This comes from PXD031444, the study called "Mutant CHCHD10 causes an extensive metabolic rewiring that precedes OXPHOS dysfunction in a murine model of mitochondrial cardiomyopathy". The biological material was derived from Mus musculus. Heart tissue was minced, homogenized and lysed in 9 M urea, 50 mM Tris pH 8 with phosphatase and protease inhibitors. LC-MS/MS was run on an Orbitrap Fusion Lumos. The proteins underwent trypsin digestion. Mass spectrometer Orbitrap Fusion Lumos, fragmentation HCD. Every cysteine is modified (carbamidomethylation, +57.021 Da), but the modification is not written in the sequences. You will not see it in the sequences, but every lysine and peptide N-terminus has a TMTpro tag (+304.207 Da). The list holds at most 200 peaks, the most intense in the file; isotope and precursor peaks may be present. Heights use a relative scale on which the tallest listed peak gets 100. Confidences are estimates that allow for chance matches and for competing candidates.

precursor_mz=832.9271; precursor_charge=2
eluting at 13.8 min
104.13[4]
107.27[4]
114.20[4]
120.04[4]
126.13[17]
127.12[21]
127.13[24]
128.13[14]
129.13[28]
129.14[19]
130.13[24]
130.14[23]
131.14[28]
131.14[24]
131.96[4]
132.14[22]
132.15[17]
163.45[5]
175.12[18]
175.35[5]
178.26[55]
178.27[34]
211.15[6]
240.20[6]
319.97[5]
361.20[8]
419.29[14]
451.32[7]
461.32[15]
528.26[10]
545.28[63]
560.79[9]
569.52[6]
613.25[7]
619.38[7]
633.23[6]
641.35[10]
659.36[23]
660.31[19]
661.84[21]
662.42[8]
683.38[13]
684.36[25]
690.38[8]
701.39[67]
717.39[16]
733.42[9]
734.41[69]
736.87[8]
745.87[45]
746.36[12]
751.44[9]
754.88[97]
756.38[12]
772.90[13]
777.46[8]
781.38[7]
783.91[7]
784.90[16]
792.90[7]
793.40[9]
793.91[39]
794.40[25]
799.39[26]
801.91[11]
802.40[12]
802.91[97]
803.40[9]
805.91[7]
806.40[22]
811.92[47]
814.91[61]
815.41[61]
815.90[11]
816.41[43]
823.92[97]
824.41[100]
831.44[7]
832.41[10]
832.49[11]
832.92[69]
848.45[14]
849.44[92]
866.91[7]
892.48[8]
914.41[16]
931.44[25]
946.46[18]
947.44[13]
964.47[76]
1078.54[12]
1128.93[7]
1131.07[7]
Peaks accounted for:
824.41  prec-NH3++
823.92  prec-H2O++
849.44  b5+
964.47  b6+
734.41  b4+
832.92  prec++
701.39  y5+
545.28  y4+
745.87  b10++
131.14  tag reporter
129.13  tag reporter
799.39  y6-NH3+
684.36  y5-NH3+
931.44  y7+
130.13  tag reporter
131.14  tag reporter
127.13  tag reporter
130.14  tag reporter
132.14  tag reporter
127.12  tag reporter
129.14  tag reporter
946.46  b6-H2O+
175.12  y1+
126.13  tag reporter
132.15  tag reporter
914.41  y7-NH3+
717.39  b4-NH3+
461.32  b1+
128.13  tag reporter
947.44  b6-NH3+
683.38  y5-H2O+
528.26  y4-NH3+
560.79  b7++
736.87  b10-H2O++
361.20  y2+
619.38  b3+
Best match: RGTDDDRPSWR, probability 99%
Modified residues: only the fixed ones
Cleavages seen: 8 of 10
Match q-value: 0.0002
Measured neutral mass: 1663.840 Da